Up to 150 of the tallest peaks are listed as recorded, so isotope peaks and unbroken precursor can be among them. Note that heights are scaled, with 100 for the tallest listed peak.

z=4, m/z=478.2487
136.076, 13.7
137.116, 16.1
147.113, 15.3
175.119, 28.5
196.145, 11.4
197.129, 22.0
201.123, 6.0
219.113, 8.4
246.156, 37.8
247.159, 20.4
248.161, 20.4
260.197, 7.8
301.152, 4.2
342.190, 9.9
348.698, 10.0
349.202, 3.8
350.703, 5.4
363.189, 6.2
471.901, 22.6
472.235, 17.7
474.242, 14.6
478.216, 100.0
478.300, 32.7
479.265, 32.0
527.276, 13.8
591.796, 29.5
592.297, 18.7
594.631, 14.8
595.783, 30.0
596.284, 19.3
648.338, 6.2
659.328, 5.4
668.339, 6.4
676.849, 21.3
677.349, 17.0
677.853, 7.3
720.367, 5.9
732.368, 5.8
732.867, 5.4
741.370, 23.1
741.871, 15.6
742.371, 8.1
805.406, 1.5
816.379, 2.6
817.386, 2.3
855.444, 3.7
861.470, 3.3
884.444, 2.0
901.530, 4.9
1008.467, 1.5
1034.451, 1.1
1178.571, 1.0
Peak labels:
175.119: y1
348.698: y5++
527.276: y8++
591.796: y9++
648.338: y10++
676.849: y11++
741.370: y12++
594.631: y15+++
301.152: b3
668.339: y11-NH3++
732.368: y12-H2O++
349.202: y5++ isotope
592.297: y9++ isotope
677.349: y11++ isotope
677.853: y11++ 2nd isotope
732.867: y12-H2O++ isotope
741.871: y12++ isotope
742.371: y12++ 2nd isotope
Candidate: KDGKEGIEEIDRHVER
Conf.: secure
Modifications: none
Mass error: +0.2 ppm
Intensity explained: 32%
Protein: Pre-mRNA-splicing factor 38B (Prpf38b, Q80SY5)
Species: Mus musculus
Order taken from the database: D2-G3, E9-D11, R12-E15

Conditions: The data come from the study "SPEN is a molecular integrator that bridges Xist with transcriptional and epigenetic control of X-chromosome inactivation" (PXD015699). The sample was obtained from Mus musculus. Experimental condition: material: nuclear extract; extract: GFP-trap immunoprecipitate. Proteolytic enzyme: trypsin. Note that the data were acquired on Q Exactive HF-X with HCD fragmentation.